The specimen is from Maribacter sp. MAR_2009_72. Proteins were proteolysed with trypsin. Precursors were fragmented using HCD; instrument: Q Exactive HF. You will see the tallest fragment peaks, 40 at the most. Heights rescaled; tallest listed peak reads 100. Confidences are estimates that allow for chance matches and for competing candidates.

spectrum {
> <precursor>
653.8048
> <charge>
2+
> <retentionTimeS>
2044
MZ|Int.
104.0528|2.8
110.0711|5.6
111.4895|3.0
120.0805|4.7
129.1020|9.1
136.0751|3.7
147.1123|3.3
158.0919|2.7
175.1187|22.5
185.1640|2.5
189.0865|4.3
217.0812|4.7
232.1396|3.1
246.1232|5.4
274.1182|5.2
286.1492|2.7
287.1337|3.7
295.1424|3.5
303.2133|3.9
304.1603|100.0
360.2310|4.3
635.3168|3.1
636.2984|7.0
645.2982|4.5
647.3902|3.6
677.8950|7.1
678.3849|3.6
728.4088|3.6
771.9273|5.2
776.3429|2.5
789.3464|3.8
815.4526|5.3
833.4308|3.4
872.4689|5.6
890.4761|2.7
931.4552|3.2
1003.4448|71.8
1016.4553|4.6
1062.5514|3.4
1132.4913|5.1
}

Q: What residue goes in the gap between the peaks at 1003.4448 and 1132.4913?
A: Observed difference: 129.0465. Matching residue: glutamate (E). Residue mass: 129.0426.

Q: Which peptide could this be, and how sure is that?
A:
1. SWTREEVDER [0.99]

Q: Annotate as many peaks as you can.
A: 158.0919 -> y1-NH3, 175.1187 -> y1, 246.1232 -> a2, 274.1182 -> b2, 286.1492 -> y2-H2O, 287.1337 -> y2-NH3, 304.1603 -> y2, 645.2982 -> parent-NH3++, 776.3429 -> y6, 789.3464 -> b6, 1003.4448 -> b8, 1016.4553 -> y8-NH3, 1132.4913 -> b9

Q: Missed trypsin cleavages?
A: 1 found, after R4.

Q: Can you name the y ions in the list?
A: y1, y2 and y6.

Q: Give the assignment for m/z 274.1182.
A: m/z 274.1182 is b2: the first 2 residues (SW), charge 1+.

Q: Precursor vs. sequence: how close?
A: Calculated m/z: 653.8047; error: +0.1 ppm.